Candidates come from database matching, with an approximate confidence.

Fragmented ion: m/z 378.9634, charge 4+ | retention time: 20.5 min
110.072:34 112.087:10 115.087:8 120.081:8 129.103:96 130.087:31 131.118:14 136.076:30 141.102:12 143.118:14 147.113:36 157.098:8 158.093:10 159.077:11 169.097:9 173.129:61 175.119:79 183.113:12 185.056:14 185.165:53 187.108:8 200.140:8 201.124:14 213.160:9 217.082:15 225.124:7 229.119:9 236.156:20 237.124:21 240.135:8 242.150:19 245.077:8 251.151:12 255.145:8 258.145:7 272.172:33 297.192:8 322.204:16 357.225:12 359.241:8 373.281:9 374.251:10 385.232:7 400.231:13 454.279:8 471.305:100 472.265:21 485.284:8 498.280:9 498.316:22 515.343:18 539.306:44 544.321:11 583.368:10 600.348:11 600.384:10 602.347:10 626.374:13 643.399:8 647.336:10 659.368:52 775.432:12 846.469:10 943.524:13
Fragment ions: 147.11 y1+, 647.34 y5+, 775.43 y6+, 846.47 y7+, 943.52 y8+, 472.27 y8++, 213.16 b2+, 498.28 b9++, 129.10 y1-H2O+, 130.09 y1-NH3+, 258.15 y2-H2O+, 185.17 a2+
Match: LVIDEPAKEKNEK [very strong, 99%]
PTMs: none
Chemical formula: C66H113N17O23
Calculated monoisotopic mass: 1511.8195 Da
Precursor error: +3.3 ppm
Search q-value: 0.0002
Observed mass: 1511.824 Da
Residues whose order the peaks leave open: L1-V2, I3-E5, K10-E12

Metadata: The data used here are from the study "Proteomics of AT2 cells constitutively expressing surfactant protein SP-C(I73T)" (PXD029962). The sample comes from Mus musculus. Conditions of this sample: strain: C57BL/6J; material: isolated lung alveolar type 2 cells; genotype: Sftpc I73T knock-in (I73T/CreERT). Proteins were digested with trypsin. Precursors were fragmented using HCD; instrument: Q Exactive HF.